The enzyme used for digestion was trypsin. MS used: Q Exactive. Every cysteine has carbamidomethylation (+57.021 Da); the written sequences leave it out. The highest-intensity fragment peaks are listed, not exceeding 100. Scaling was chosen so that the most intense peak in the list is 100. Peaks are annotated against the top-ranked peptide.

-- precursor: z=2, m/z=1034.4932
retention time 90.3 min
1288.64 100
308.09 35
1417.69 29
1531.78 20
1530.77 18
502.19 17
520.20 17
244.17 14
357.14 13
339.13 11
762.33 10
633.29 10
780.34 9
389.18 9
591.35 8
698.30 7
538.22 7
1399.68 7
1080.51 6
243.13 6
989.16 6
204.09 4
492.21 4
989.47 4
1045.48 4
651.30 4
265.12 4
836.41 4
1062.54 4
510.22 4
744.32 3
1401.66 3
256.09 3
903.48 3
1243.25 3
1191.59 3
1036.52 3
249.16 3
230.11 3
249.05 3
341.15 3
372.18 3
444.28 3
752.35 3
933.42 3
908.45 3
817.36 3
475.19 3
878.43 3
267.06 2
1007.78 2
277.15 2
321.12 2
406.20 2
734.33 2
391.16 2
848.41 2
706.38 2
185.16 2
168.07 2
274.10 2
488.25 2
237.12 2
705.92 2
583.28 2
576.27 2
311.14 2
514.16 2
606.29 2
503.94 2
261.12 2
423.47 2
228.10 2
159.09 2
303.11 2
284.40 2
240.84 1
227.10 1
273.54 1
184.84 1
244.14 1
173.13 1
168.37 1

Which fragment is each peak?
244.17 y2 +PK
444.28 y4 +SL
591.35 y5 +F
706.38 y6 +D
1062.54 y9 +NIE
1191.59 y10 +E
1288.64 y11 +P
1417.69 y12 +E
1530.77 y13 +L
274.10 b3 +EGS
538.22 b5 +TY
651.30 b6 +L
780.34 b7 +E
1399.68 y12-H2O
256.09 b3-H2O
357.14 b4-H2O
520.20 b5-H2O
633.29 b6-H2O
762.33 b7-H2O
510.22 a5
227.10 int(EP)
237.12 int(TY-CO)
243.13 int(LE)
249.16 int(YL-CO)
265.12 int(TY)
277.15 int(YL)
341.15 int(PEN)
583.28 int(PENIE)
698.30 int(PENIED)
1531.78 y13 isotope

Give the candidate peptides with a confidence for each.
EGSTYLEPENIEDFSLPK (confident, 99%)